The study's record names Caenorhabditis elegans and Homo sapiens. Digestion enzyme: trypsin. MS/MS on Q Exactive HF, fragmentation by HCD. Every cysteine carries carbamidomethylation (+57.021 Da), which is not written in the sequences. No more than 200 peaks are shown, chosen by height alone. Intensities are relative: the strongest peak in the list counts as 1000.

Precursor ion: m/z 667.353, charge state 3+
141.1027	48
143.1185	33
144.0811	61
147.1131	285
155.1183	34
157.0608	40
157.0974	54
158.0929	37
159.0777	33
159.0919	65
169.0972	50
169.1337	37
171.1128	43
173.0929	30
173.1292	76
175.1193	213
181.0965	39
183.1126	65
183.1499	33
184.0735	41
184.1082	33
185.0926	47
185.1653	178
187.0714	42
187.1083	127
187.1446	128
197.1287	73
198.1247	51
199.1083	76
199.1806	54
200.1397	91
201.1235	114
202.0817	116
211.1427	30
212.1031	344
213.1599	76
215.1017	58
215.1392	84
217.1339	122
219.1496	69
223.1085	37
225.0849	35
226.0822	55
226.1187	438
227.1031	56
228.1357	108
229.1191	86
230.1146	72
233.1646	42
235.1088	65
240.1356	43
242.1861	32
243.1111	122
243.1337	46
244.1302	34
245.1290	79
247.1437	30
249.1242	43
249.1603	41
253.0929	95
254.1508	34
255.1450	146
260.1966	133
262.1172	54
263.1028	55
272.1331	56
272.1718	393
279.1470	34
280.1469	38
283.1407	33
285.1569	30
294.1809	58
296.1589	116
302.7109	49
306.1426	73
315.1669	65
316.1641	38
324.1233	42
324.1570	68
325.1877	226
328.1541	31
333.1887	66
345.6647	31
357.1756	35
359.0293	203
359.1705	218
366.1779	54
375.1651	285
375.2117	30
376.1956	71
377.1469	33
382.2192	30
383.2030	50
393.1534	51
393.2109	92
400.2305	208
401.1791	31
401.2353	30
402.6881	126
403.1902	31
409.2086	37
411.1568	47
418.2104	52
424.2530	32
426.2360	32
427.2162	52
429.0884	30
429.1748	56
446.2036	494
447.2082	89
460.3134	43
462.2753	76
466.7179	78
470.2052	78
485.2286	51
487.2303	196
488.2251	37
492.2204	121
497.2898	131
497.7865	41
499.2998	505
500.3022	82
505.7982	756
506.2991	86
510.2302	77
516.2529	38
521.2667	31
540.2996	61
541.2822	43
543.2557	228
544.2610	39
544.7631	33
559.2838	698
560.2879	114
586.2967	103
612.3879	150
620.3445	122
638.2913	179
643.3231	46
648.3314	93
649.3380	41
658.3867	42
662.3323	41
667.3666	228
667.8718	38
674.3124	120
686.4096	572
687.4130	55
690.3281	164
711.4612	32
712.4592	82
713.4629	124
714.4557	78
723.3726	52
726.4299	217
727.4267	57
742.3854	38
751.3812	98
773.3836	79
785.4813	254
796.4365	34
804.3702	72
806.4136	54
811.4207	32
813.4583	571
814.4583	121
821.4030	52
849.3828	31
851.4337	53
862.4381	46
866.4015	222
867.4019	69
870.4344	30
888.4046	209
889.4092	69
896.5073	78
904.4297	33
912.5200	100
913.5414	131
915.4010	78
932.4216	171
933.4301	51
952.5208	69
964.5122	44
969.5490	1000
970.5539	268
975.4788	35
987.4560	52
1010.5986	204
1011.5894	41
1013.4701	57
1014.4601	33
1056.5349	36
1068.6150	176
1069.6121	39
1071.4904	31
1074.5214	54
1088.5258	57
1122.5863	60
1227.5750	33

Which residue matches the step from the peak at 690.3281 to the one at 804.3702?
The gap comes to 114.0421. The residue that fits is asparagine (N), residue mass 114.0429.

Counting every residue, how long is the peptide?
The peptide has 18 residues.

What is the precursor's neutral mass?
Taking the proton mass 1.00728 off the m/z and then multiplying by 3 gives 1999.037 Da.

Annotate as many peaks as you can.
y1 (175.1193); y2 (272.1718); y3 (400.2305); y4 (499.2998); y5 (612.3879); y6 (726.4299); y7 (813.4583); y8 (912.5200); y9 (969.5490); y10 (1068.6150); b2 (212.1031); b3 (375.1651); b4 (446.2036); b5 (543.2557); b6 (690.3281); b7 (804.3702); b8 (932.4216); b10 (1088.5258); y1-NH3 (158.0929); y2-NH3 (255.1450); y3-H2O (382.2192); y3-NH3 (383.2030); y7-NH3 (796.4365); y9-NH3 (952.5208); b4-NH3 (429.1748); b8-NH3 (915.4010); b9-NH3 (1014.4601); b10-NH3 (1071.4904); a2 (184.1082); a4 (418.2104); a6 (662.3323); a8 (904.4297); int GVS-H2O (226.1187); int GVS (244.1302); int QVG (285.1569); int SNI (315.1669); int APF (316.1641); int VQP (325.1877); int PFN (359.1705); int PFNQ (487.2303); int PFNQV (586.2967); int PFNQVG (643.3231); y3 isotope (401.2353); b4 isotope (447.2082); y4 isotope (500.3022); b5 isotope (544.2610); y6 isotope (727.4267); y7 isotope (814.4583); b8 isotope (933.4301); y9 isotope (970.5539); y10 isotope (1069.6121)

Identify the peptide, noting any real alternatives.
PNYAPFNQVGVSNIVQPR 99%

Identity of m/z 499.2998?
The peak at m/z 499.2998 belongs to y4, i.e. the last 4 residues (VQPR), charge 1+.